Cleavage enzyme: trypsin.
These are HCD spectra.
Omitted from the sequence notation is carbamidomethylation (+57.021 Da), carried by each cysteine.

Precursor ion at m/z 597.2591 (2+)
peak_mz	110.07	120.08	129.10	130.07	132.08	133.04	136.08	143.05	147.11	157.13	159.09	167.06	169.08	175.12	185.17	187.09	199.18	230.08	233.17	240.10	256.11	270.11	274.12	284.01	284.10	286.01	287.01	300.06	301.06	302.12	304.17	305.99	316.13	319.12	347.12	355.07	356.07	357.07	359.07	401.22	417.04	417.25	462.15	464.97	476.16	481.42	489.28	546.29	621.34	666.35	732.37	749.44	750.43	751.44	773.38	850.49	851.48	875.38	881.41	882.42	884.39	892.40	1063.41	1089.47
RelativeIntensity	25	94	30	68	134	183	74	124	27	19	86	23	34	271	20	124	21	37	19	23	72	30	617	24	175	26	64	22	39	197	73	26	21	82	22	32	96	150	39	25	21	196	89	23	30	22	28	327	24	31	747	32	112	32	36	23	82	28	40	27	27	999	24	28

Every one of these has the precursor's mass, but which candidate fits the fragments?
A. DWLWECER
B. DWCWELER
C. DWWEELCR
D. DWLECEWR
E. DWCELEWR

Choose B, DWCWELER.

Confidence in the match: very high
Fragment ions: [(175.12, "y1"), (304.17, "y2"), (417.25, "y3"), (546.29, "y4"), (732.37, "y5"), (892.40, "y6"), (302.12, "b2"), (462.15, "b3"), (875.38, "y6-17"), (284.10, "b2-18"), (274.12, "a2"), (316.13, "internal WE"), (319.12, "internal WC-28"), (347.12, "internal WC"), (476.16, "internal CWE"), (133.04, "imm. C(cam)"), (159.09, "imm. W")]